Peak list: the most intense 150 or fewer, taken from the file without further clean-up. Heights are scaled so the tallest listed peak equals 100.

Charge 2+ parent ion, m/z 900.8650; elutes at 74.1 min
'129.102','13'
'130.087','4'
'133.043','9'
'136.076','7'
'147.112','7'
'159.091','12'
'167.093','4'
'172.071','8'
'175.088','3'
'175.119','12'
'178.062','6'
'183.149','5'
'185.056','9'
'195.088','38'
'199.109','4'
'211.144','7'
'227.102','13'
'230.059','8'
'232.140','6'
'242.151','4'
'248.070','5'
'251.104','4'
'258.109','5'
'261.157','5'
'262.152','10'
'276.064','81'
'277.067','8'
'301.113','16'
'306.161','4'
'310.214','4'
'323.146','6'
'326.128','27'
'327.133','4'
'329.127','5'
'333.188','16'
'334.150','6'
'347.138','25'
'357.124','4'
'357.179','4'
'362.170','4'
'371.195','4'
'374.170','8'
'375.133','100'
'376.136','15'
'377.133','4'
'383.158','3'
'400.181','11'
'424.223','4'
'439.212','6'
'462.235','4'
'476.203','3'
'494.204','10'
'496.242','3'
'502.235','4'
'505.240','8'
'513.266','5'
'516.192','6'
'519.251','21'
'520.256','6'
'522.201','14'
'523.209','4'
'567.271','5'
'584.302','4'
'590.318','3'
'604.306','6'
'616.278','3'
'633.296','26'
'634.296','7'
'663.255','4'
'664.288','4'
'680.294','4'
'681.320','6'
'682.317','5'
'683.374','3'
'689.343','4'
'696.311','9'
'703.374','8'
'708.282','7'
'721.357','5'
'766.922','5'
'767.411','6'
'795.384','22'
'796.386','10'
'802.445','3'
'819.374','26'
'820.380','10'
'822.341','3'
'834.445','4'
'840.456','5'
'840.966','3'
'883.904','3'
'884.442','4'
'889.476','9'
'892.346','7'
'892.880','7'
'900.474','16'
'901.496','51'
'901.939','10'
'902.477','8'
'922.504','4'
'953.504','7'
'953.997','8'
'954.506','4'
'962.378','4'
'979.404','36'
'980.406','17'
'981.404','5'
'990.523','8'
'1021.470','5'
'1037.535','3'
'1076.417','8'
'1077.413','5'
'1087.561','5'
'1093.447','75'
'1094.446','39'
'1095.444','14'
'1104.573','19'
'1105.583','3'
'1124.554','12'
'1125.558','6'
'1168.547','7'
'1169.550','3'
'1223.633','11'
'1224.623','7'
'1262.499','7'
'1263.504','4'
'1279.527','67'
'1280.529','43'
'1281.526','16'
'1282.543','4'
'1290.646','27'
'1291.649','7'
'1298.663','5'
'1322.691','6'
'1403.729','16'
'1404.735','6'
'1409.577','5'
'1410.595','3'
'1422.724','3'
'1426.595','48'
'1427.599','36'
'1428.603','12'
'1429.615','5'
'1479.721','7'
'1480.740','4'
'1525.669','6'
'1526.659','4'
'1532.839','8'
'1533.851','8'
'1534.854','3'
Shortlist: {"C[Carbamidomethyl]DVFWNC[Carbamidomethyl]WNGEASR": "secure, 99%"}
Modifications: carbamidomethylation on C1 and carbamidomethylation on C7; Molecular formula: C77H105N23O24S2; Mass error: +0.6 ppm; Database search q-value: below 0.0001; Measured neutral mass: 1799.715 Da
Peak identities: 133.04 -> a1 | 159.09 -> Imm-W | 172.07 -> internal NG | 175.12 -> y1 | 248.07 -> a2 | 258.11 -> internal GEA | 262.15 -> y2 | 276.06 -> b2 | 277.07 -> b2 iso1 | 301.11 -> internal NGE | 333.19 -> y3 | 347.14 -> a3 | 357.12 -> b3-H2O | 362.17 -> internal DVF | 375.13 -> b3 | 376.14 -> b3 iso1 | 462.24 -> y4 | 494.20 -> a4 | 519.25 -> y5 | 520.26 -> y5 iso1 | 522.20 -> b4 | 523.21 -> b4 iso1 | 633.30 -> y6 | 634.30 -> y6 iso1 | 708.28 -> b5 | 819.37 -> y7 | 820.38 -> y7 iso1 | 892.35 -> prec-NH3++ | 962.38 -> y8-NH3 | 979.40 -> y8 | 980.41 -> y8 iso1 | 981.40 -> y8 iso2 | 1076.42 -> y9-NH3 | 1077.41 -> y9-NH3 iso1 | 1093.45 -> y9 | 1094.45 -> y9 iso1 | 1095.44 -> y9 iso2 | 1262.50 -> y10-NH3 | 1263.50 -> y10-NH3 iso1 | 1279.53 -> y10 | 1280.53 -> y10 iso1 | 1281.53 -> y10 iso2 | 1409.58 -> y11-NH3 | 1426.60 -> y11 | 1427.60 -> y11 iso1 | 1428.60 -> y11 iso2 | 1429.62 -> y11 iso3 | 1525.67 -> y12 | 1526.66 -> y12 iso1
Probably mixed in: GHMIQEVPEFPLVVSDKIQEYNK [z=3] - 147.11 -> y1 | 195.09 -> b2 | 261.16 -> y2 | 326.13 -> b3 | 439.21 -> b4 | 567.27 -> b5 | 681.32 -> y5 | 696.31 -> b6 | 795.38 -> b7 | 922.50 -> y7 | 1021.47 -> b9 | 1124.55 -> y9 | 1168.55 -> b10 | 1223.63 -> y10 | 1322.69 -> y11 | 1532.84 -> y13

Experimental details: Species sampled: Nasonia vitripennis. Protease for the digest: trypsin. The instrument used was Q Exactive HF.